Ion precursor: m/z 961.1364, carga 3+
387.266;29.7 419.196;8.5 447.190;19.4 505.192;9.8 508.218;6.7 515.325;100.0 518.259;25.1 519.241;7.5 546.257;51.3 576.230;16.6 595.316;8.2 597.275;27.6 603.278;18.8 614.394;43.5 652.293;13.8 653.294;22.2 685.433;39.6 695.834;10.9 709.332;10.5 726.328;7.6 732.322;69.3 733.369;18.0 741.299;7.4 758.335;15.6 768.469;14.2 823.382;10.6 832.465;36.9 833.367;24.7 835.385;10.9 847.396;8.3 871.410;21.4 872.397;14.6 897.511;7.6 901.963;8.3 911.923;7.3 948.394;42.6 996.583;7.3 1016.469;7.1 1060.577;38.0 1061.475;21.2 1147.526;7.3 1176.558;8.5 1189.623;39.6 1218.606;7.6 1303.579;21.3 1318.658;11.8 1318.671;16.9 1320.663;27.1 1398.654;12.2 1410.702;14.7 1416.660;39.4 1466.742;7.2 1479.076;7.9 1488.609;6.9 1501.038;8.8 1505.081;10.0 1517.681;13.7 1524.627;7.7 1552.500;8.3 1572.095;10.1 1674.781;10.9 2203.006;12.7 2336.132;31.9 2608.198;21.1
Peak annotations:
387.266: y3 +LVR
515.325: y4 +Q
614.394: y5 +V
685.433: y6 +A
832.465: y7 +M[Oxidation]
1060.577: y9 +VE
1189.623: y10 +E
595.316: y10^2+
1318.671: y11 +E
733.369: y12^2+ +F
2336.132: y20
447.190: b4
546.257: b5 +V
603.278: b6 +G
732.322: b7 +E
833.367: b8 +T
948.394: b9 +D
1061.475: b10 +I
1303.579: b12 +NQ
1416.660: b13 +L
2608.198: b23
768.469: y7-64
897.511: y8-64
996.583: y9-64
901.963: y15-18^2+
1398.654: b13-18
419.196: a4
518.259: a5
505.192: internal EVEM[Oxidation]
519.241: internal LFEE
Plausible peptides:
1) VAM[Oxidation]EVGETDINQLFEEVEM[Oxidation]AVQLVR, very high, 99%
Chemical formula: C123H201N31O44S2
Calculated mass: 2880.3885 Da
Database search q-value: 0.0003
Precursor neutral mass: 2880.387 Da

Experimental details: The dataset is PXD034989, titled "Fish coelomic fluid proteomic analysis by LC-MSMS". The protease used was trypsin. MS/MS acquired on timsTOF Pro.